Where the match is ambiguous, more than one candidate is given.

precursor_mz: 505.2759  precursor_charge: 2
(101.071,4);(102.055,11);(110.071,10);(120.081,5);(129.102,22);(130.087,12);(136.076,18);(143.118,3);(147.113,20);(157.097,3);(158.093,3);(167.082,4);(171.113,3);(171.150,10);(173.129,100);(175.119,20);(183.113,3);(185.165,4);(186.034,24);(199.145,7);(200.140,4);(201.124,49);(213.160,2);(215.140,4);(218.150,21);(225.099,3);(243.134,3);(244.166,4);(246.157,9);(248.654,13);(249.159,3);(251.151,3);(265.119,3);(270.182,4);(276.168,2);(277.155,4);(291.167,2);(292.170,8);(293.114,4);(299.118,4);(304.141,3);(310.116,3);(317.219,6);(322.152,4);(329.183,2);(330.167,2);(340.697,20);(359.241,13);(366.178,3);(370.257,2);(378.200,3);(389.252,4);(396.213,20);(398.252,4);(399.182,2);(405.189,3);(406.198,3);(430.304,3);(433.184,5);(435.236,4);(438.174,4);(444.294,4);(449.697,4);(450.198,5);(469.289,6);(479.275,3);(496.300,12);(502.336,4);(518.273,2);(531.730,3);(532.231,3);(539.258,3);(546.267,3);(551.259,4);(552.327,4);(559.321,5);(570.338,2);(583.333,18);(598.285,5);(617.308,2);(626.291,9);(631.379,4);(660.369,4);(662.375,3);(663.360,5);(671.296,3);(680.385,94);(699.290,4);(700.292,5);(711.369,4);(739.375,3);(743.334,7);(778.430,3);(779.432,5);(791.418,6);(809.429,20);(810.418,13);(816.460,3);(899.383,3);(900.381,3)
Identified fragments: Imm-E 102.055; Imm-H 110.071; y1-NH3 158.093; a2 173.129; y1 175.119; b2-H2O 183.113; b2 201.124; internal LE-CO 215.140; internal SH 225.099; internal LE 243.134; y2 246.157; y4++ 248.654; internal HL 251.151; y5++ 292.170; internal PSH-H2O 304.141; internal PSH 322.152; b3 330.167; y6++ 340.697; y3 359.241; y7-H2O++ 396.213; internal PSHL 435.236; y4-NH3 479.275; y4 496.300; y5 583.333; y6-H2O 662.375; y6-NH3 663.360; y6 680.385; y7-H2O 791.418; y7 809.429
Leading candidate: SLEPSHLAR - 99%
Chemical formula: C43H72N14O14
Calculated monoisotopic mass: 1008.5352 Da
Precursor error: +2.0 ppm
Intensity explained: 55%
Bonds covered: 7 of 8
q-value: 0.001
Peptide ends: one end was not made by the enzyme
Stretches of unproven order: S1-L2

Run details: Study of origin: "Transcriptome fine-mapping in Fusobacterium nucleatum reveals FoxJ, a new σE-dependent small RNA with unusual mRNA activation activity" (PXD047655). Sample: Fusobacterium nucleatum subsp. nucleatum ATCC 23726. The protease here was trypsin. Mass spectrometer: Orbitrap Fusion. Fragmentation method: HCD.